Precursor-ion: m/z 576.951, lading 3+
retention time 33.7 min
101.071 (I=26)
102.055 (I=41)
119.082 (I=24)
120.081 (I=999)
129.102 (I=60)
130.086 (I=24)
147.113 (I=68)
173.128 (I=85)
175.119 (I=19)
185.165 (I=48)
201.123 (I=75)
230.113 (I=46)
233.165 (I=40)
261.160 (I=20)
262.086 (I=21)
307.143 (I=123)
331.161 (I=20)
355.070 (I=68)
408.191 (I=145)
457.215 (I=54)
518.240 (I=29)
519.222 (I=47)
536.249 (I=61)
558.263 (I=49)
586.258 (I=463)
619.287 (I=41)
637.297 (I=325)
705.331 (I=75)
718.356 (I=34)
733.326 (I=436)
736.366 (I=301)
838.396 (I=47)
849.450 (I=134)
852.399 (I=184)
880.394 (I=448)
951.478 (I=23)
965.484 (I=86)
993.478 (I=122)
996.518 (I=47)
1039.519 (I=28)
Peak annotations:
* 147.11 = y1 +K
* 307.14 = y2 +C[Carbamidomethyl]
* 408.19 = y3 +T
* 536.25 = y4 +Q
* 637.30 = y5 +T
* 736.37 = y6 +V
* 849.45 = y7 +I
* 996.52 = y8 +F
* 457.22 = b3 +[Carbamidomethyl]-REN
* 586.26 = b4 +E
* 733.33 = b5 +F
* 880.39 = b6 +F
* 993.48 = b7 +I
* 129.10 = y1-H2O
* 130.09 = y1-NH3
* 518.24 = y4-H2O
* 519.22 = y4-NH3
* 619.29 = y5-H2O
* 718.36 = y6-H2O
* 558.26 = a4
* 705.33 = a5
* 852.40 = a6
* 965.48 = a7
* 173.13 = internal VT-CO
* 201.12 = internal VT
* 230.11 = internal TQ
* 233.17 = internal FI-CO
* 261.16 = internal FI
* 262.09 = internal TC[Carbamidomethyl]
* 331.16 = internal TQT
* 101.07 = Q immonium
* 102.06 = E immonium
* 120.08 = F immonium
Possible sequences:
1) [Carbamidomethyl]-RENEFFIVTQTC[Carbamidomethyl]K: 0.55
2) RE[Carbamidomethyl]NEFFIVTQTC[Carbamidomethyl]K: 0.15
The fragments leave the site open.

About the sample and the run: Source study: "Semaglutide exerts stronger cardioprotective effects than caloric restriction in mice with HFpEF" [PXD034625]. Sample: Mus musculus. For digestion, trypsin was used. Dissociation method: HCD.